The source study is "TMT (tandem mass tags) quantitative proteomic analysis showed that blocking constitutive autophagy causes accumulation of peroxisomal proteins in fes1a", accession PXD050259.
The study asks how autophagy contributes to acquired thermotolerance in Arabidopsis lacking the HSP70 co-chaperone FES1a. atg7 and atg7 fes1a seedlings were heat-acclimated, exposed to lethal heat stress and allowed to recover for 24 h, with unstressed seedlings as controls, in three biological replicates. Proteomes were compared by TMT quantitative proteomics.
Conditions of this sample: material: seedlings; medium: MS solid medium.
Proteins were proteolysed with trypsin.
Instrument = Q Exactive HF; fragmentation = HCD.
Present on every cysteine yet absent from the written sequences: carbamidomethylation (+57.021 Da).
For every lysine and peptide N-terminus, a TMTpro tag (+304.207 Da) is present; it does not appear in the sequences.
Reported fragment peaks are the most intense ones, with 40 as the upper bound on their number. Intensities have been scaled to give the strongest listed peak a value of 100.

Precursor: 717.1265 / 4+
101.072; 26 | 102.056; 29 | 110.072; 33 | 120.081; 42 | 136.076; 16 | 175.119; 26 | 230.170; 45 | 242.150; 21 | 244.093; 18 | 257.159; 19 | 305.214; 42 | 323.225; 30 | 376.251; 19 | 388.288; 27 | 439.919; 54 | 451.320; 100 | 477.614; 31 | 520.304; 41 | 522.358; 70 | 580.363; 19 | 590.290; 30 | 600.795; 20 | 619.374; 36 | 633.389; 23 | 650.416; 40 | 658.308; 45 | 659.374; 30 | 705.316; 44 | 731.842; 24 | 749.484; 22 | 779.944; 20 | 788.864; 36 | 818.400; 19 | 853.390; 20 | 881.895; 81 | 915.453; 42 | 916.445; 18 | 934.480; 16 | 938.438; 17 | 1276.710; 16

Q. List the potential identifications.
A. DATEVNHEDFNEGIIQVQAK
Estimated confidence: 0.99

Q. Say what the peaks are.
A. 451.320 (y1) | 881.895 (b13 2+) | 522.358 (y2) | 658.308 (b9 2+) | 305.214 (tag ion) | 120.081 (immonium F) | 650.416 (y3) | 788.864 (b11 2+) | 110.072 (immonium H) | 102.056 (immonium E) | 101.072 (immonium Q) | 731.842 (b10 2+) | 633.389 (y3-NH3) | 749.484 (y4) | 242.150 (int IQ) | 853.390 (b12 2+) | 600.795 (b8 2+) | 244.093 (int NE) | 938.438 (b14 2+) | 934.480 (b6)

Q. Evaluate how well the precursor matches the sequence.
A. The m/z should be 717.1273 in theory, so the error is -1.1 ppm.